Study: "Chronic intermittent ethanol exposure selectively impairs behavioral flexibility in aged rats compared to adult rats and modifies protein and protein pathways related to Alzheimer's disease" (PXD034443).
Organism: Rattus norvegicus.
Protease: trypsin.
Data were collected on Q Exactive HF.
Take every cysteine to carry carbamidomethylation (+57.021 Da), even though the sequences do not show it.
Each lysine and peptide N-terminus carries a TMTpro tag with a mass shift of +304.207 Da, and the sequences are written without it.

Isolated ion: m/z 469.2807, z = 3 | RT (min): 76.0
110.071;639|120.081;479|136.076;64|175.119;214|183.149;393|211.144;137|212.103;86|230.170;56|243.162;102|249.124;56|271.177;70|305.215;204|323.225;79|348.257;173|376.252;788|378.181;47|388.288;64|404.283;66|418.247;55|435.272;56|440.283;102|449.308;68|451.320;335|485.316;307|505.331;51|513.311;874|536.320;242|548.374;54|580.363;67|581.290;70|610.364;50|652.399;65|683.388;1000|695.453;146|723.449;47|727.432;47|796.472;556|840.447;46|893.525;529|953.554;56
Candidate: AHPLFTFLR (near certain, 99%)
Modifications: only the fixed ones | Chemical formula: C62[13C]7H105N15[15N]2O14 | Bond coverage: 7 of 8 | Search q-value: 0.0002 | Protein: Glutathione peroxidase 1 (Gpx1, P04041) | Position in protein: 120-128 | Organism: Rattus norvegicus
Peak assignments:
110.071;639 = Imm-H|120.081;479 = Imm-F|136.076;64 = none|175.119;214 = y1|183.149;393 = internal PL-CO|211.144;137 = internal PL|212.103;86 = none|230.170;56 = none|243.162;102 = none|249.124;56 = internal FT|271.177;70 = y2-NH3|305.215;204 = whole tag|323.225;79 = none|348.257;173 = a1|376.252;788 = b1|378.181;47 = none|388.288;64 = none|404.283;66 = none|418.247;55 = y3-NH3|435.272;56 = y3|440.283;102 = none|449.308;68 = none|451.320;335 = none|485.316;307 = a2|505.331;51 = none|513.311;874 = b2|536.320;242 = y4|548.374;54 = none|580.363;67 = none|581.290;70 = none|610.364;50 = b3|652.399;65 = none|683.388;1000 = y5|695.453;146 = a4|723.449;47 = b4|727.432;47 = none|796.472;556 = y6|840.447;46 = none|893.525;529 = y7|953.554;56 = b6-H2O